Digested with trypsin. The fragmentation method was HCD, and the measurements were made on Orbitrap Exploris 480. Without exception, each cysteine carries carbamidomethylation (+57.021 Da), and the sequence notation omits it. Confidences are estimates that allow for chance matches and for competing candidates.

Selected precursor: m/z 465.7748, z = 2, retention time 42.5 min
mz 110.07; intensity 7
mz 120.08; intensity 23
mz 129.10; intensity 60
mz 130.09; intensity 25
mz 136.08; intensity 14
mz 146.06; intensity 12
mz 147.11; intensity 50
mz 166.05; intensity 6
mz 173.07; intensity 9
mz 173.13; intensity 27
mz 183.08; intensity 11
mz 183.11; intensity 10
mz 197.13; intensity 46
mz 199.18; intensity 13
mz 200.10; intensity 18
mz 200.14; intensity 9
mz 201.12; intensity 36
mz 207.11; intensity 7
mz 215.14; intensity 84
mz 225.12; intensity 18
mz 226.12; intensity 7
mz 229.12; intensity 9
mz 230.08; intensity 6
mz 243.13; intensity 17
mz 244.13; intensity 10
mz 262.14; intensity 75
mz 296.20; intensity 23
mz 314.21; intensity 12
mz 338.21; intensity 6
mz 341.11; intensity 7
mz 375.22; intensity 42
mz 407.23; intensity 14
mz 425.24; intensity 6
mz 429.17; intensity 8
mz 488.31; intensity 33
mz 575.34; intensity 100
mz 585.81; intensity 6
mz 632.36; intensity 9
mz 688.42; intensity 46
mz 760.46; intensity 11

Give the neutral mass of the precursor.
The expression (m/z − 1.00728) × 2 evaluates to 929.535 Da.

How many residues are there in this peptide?
8 residues long.

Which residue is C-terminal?
Lysine, symbol K.

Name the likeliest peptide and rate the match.
ELLSLIDK (confidence 0.98)

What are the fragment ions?
ion	m/z
y1-H2O	129.10
y1-NH3	130.09
y1	147.11
LS-CO internal	173.13
LS-H2O internal	183.11
LS internal	201.12
a2	215.14
b2-H2O	225.12
ID internal	229.12
b2	243.13
y2-H2O	244.13
y2	262.14
LLS-H2O internal	296.20
LLS internal	314.21
b3-H2O	338.21
y3	375.22
b4-H2O	425.24
y4	488.31
y5	575.34
y6	688.42

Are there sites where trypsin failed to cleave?
The peptide contains none.